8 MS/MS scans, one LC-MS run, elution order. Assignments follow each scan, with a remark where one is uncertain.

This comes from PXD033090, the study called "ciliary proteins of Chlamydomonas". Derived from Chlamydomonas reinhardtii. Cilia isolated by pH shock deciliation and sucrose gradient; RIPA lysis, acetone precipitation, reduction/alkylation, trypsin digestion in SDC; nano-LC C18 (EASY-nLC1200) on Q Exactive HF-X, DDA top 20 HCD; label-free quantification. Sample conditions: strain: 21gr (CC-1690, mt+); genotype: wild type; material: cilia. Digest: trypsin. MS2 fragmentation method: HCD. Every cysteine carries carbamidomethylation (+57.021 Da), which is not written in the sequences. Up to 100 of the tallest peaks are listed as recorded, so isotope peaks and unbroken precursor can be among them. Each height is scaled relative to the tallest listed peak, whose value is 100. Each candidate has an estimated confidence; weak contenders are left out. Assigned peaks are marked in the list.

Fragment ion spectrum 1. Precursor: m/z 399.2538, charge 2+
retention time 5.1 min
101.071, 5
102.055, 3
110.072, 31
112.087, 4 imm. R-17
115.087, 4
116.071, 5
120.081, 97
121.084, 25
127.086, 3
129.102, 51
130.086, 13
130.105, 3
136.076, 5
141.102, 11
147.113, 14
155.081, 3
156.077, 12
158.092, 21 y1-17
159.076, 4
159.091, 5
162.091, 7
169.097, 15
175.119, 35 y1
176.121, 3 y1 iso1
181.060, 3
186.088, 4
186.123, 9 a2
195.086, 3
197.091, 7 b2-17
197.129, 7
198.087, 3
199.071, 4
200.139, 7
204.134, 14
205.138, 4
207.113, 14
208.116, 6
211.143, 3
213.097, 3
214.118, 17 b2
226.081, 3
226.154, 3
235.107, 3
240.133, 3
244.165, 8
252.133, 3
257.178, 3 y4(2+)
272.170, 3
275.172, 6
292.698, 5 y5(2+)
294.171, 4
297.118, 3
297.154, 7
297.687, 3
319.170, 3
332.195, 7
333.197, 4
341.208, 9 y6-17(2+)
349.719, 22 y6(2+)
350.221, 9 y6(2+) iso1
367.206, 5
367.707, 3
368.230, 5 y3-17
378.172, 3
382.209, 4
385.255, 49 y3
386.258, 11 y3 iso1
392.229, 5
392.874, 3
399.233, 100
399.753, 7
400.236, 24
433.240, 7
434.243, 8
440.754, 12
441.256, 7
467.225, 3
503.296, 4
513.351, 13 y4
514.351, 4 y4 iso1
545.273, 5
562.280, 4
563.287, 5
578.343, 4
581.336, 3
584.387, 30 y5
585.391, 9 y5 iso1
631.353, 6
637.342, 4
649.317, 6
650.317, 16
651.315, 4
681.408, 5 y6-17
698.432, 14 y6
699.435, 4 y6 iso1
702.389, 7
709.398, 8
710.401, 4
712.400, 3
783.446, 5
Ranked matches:
* VNAKPLR (confidence 80%)
Precursor neutral mass: 796.493 Da

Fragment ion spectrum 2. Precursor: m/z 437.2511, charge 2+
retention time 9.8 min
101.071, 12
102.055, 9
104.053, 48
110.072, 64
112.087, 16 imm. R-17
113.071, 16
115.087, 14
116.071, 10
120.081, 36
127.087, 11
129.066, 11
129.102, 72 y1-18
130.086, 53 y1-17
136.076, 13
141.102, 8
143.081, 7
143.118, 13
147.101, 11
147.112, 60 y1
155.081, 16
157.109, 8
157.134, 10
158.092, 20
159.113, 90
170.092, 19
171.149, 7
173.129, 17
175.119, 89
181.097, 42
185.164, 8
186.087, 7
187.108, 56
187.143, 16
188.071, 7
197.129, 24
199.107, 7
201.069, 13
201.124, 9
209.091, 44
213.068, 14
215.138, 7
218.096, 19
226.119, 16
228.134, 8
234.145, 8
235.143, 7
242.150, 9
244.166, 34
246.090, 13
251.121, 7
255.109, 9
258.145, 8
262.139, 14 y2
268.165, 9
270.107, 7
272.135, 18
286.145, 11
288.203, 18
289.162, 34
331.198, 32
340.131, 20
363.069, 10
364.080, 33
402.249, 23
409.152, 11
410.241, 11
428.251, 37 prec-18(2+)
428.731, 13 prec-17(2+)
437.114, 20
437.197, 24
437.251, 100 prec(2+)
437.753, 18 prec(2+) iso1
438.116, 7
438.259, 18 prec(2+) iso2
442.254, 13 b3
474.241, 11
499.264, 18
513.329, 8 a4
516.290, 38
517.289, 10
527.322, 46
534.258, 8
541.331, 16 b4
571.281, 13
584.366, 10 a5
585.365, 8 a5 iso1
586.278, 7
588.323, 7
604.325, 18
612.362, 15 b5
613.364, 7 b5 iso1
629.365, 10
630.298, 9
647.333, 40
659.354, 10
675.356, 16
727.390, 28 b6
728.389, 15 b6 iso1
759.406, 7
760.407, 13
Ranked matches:
* RWVVADK (confidence 50%)
Precursor neutral mass: 872.488 Da

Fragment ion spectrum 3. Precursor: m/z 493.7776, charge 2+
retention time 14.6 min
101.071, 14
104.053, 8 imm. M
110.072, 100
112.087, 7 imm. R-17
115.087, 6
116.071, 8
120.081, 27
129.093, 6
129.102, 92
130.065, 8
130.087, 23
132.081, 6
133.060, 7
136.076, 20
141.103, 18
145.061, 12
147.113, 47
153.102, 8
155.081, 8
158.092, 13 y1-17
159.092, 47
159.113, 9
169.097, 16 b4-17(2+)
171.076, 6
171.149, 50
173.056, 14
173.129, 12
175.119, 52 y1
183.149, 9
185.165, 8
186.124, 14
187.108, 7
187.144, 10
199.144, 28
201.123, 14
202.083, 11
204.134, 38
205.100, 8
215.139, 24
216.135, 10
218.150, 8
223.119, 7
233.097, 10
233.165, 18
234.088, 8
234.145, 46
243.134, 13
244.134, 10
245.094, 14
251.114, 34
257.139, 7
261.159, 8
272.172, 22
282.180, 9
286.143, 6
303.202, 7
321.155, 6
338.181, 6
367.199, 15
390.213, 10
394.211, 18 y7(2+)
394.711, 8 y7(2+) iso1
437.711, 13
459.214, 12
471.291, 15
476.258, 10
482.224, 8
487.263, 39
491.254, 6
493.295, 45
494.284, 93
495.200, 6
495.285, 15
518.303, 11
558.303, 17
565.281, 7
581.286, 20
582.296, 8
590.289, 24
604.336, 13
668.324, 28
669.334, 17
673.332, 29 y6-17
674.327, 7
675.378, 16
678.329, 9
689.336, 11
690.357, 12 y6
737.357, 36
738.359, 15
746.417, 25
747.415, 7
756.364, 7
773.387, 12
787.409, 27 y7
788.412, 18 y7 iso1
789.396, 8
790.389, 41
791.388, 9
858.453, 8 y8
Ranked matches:
* KAPGDLMVR (confidence 80%)
Precursor neutral mass: 985.541 Da
Probable second peptide in the scan: VVTMAPGTGR, 2+, precursor 494.77. Ions: 199.144 b2, 390.213 y4, 487.263 y5, 558.303 y6, 689.336 y7, 790.389 y8

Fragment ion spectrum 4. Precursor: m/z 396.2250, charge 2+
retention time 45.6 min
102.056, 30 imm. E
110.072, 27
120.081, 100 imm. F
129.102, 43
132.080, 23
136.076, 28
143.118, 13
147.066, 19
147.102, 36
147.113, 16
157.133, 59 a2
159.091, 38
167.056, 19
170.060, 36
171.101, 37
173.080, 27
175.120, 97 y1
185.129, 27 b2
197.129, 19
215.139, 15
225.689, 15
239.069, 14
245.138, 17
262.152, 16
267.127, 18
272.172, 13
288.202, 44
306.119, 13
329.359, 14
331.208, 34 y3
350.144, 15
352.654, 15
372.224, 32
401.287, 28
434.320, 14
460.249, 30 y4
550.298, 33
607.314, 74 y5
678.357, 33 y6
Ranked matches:
* LAFEVGR (confidence 80%)
Precursor neutral mass: 790.435 Da

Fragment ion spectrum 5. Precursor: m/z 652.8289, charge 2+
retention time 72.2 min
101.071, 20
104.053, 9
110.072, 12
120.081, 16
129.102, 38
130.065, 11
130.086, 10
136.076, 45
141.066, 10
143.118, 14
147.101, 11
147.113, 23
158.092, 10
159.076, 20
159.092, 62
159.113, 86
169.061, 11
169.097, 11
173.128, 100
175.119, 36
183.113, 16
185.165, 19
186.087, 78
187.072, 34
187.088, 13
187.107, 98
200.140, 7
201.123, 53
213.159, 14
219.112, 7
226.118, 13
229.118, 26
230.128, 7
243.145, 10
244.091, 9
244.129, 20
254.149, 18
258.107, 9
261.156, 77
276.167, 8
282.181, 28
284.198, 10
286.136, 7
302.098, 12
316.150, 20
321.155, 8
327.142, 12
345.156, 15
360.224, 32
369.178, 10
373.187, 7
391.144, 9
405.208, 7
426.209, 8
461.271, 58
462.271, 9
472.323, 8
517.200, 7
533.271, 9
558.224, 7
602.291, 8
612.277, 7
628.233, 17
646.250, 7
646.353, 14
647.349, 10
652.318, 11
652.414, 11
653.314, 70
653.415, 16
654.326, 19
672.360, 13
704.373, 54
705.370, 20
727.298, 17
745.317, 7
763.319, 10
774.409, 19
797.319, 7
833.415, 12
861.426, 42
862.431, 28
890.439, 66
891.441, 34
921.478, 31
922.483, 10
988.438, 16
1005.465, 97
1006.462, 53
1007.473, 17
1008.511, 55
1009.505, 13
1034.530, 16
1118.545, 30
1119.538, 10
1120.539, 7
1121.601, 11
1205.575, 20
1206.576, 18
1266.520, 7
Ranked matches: no peptide assigned
Precursor neutral mass: 1303.643 Da

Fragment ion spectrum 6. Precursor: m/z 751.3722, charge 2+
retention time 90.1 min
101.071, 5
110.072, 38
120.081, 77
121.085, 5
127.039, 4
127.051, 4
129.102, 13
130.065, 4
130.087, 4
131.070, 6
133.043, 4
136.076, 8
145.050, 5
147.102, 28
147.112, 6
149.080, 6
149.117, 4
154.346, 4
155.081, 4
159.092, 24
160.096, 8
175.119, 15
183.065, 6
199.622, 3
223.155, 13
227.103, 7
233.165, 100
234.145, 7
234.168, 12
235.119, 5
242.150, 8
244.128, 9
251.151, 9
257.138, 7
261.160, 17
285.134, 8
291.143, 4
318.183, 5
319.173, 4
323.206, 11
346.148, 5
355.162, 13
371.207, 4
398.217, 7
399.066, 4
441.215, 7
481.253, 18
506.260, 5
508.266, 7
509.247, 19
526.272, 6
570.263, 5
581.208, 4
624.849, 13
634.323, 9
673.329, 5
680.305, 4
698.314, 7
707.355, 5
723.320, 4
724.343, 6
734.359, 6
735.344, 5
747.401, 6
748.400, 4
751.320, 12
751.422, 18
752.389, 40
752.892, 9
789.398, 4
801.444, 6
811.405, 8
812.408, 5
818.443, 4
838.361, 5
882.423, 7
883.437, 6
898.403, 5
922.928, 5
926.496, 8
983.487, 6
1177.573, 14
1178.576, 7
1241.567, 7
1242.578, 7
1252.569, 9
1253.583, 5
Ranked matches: no reliable match
Precursor neutral mass: 1500.730 Da

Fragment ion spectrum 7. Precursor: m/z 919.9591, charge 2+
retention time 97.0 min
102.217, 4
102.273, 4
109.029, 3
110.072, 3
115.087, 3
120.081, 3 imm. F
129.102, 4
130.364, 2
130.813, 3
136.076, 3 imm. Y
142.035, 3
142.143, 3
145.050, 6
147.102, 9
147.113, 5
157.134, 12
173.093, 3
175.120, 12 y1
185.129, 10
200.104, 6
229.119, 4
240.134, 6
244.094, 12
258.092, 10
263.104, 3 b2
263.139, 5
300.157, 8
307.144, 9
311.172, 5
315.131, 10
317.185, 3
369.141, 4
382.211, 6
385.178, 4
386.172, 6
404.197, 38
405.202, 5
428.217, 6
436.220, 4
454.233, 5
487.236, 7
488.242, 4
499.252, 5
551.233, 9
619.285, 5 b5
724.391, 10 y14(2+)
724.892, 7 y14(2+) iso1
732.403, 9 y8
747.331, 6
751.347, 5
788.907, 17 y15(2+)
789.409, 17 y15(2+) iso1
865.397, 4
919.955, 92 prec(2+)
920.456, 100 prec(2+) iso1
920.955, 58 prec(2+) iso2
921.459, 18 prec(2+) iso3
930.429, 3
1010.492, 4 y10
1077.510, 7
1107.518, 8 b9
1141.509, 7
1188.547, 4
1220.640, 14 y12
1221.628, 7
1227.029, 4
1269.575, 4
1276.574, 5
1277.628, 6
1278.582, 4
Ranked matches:
* FDEARPLYDAATAAATR (confidence 85%)
Calculated monoisotopic mass: 1837.8959 Da | Bond coverage: 6 of 16 | Taxon: Chlamydomonas reinhardtii | Precursor neutral mass: 1837.904 Da

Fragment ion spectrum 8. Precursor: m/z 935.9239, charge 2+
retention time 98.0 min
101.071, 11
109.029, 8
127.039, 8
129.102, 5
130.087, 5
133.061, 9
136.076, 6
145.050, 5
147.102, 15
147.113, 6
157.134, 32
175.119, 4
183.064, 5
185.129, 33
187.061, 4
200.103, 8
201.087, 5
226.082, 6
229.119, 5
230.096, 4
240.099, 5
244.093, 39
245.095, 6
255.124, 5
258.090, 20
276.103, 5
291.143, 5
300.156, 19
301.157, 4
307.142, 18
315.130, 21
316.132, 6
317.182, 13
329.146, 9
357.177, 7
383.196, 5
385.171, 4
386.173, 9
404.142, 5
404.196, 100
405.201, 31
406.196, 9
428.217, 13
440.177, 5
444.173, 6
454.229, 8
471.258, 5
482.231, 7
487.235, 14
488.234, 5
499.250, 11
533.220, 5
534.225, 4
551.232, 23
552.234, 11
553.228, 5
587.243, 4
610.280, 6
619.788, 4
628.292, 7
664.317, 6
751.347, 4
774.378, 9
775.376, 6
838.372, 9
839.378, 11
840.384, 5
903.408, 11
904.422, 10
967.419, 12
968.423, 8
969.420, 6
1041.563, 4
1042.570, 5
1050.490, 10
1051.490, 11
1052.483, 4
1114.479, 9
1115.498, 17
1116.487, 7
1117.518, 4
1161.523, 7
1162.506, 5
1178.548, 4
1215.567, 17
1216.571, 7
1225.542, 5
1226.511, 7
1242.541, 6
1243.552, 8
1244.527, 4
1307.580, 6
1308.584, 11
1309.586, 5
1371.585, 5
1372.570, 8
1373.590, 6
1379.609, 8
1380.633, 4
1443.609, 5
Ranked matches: unknown
Precursor neutral mass: 1869.833 Da
Some peaks fit a peptide that may have been co-isolated: ALDQAEQFESSIM[Oxidation]PCK, 2+, precursor 935.42. Ions: 147.113 y1, 185.129 b2, 300.156 b3, 307.142 y2, 404.196 y3, 428.217 b4, 499.250 b5, 551.232 y4, 628.292 b6, 664.317 y5, 751.347 y6, 967.419 y8, 1242.541 y10, 1371.585 y11